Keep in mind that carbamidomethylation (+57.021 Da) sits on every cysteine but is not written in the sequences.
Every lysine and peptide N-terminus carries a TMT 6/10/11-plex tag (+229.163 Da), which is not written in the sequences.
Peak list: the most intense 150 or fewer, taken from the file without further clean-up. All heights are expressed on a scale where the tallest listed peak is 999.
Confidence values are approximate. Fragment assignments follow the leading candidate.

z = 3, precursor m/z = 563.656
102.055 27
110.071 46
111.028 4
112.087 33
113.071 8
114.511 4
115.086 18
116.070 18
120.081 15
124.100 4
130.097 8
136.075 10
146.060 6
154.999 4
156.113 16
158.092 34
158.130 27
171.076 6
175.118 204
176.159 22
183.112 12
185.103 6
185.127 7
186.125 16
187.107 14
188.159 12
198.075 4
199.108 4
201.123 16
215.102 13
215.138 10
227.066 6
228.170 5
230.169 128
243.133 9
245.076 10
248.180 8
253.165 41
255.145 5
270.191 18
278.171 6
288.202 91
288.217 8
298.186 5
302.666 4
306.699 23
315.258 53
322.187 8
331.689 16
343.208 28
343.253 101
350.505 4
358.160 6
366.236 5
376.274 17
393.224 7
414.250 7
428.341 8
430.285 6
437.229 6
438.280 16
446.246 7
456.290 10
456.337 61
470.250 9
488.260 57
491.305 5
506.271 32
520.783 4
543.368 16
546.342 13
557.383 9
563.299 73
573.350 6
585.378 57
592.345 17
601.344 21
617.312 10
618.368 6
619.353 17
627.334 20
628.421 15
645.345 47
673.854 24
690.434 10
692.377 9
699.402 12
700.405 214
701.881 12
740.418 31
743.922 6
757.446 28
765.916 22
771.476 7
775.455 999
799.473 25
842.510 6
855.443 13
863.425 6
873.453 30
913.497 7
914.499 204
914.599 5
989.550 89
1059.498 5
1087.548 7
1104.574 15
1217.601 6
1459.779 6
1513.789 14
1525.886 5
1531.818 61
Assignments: 175.118: y1+ +R | 288.202: y2+ +L | 506.271: y3+ +W[Dioxidation] | 331.689: y4++ +R | 775.455: y5+ +I | 989.550: y7+ +VD | 1104.574: y8+ +D | 617.312: y9++ +E | 673.854: y10++ +L | 343.253: b1+ +I | 456.337: b2+ +L | 585.378: b3+ +E | 700.405: b4+ +D | 799.473: b5+ +V | 914.499: b6+ +D | 592.345: b8++ +IR | 158.092: y1-NH3+ | 270.191: y2-H2O+ | 488.260: y3-H2O+ | 645.345: y4-NH3+ | 873.453: y6-NH3+ | 437.229: y6-NH3++ | 1087.548: y8-NH3+ | 692.377: b9-H2O++ | 315.258: a1+ | 428.341: a2+ | 557.383: a3+ | 771.476: a5+ | 187.107: int DV-CO | 215.102: int DV | 215.138: int LE-CO | 227.066: int ED-H2O | 243.133: int LE | 245.076: int ED | 358.160: int LED | 601.344: int IRW[Dioxidation]L | 102.055: immonium E | 112.087: immonium R-NH3 | 230.169: whole tag
Leading candidate: ILEDVDIRW[Dioxidation]LR (highly likely)
Intensity explained: 74%; Cleavages seen: 10 of 10; Taxon: Nematostella vectensis; Neutral mass: 1687.946 Da

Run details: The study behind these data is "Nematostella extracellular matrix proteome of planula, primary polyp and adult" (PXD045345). Organism of origin: Nematostella vectensis. Enzymatic digestion was performed using trypsin. Spectra were acquired on Q Exactive.